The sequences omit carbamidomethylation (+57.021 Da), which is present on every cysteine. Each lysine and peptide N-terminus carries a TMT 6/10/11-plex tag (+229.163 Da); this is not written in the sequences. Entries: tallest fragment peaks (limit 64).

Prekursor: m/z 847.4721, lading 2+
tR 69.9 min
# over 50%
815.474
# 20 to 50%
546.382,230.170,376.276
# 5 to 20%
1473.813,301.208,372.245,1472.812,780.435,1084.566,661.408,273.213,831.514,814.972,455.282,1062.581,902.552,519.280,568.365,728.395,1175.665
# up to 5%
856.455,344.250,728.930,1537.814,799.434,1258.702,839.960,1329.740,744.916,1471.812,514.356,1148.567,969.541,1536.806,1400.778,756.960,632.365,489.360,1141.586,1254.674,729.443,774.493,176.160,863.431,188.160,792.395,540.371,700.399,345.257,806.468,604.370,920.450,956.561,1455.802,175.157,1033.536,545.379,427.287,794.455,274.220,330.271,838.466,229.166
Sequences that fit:
- AAM[Oxidation]LCAGIDGIK (99%)
Modified residues: oxidation on M3
Molecular formula: C67[13C]8H130N16[15N]2O21S2
Calculated mass: 1692.9308 Da
Mass error: -0.7 ppm
Intensity explained: 76%
Bond coverage: 11 of 11
Peptide ends: one end was not made by the enzyme
Residues whose order the peaks leave open: none
Assigned peaks: tag ion at 230.170 | a1 at 273.213 | a1 iso1 at 274.220 | b1 at 301.208 | a2 at 344.250 | a2 iso1 at 345.257 | b2 at 372.245 | y1 at 376.276 | b3-CH4SO at 455.282 | y2 at 489.360 | b3 at 519.280 | y3 at 546.382 | b4-CH4SO at 568.365 | a4 at 604.370 | b4 at 632.365 | y4 at 661.408 | b5-CH4SO at 728.395 | y5 at 774.493 | b5 at 792.395 | b6-CH4SO at 799.434 | p-CH4SO 2+ at 815.474 | y6 at 831.514 | p-H2O 2+ at 838.466 | b7-CH4SO at 856.455 | b6 at 863.431 | y7 at 902.552 | b7 at 920.450 | b8-CH4SO at 969.541 | b8 at 1033.536 | y8 at 1062.581 | b9-CH4SO at 1084.566 | b10-CH4SO at 1141.586 | b9 at 1148.567 | y9 at 1175.665 | b11-CH4SO at 1254.674 | y10-CH4SO at 1258.702 | y11-CH4SO at 1329.740

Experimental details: The sample was sourced from Synechococcus elongatus PCC 7942 = FACHB-805. Sample details: strain: PCC 7942; time: dusk; extract: insoluble pellet fraction. The digestion used trypsin. Instrument and fragmentation method: Orbitrap Fusion Lumos, HCD.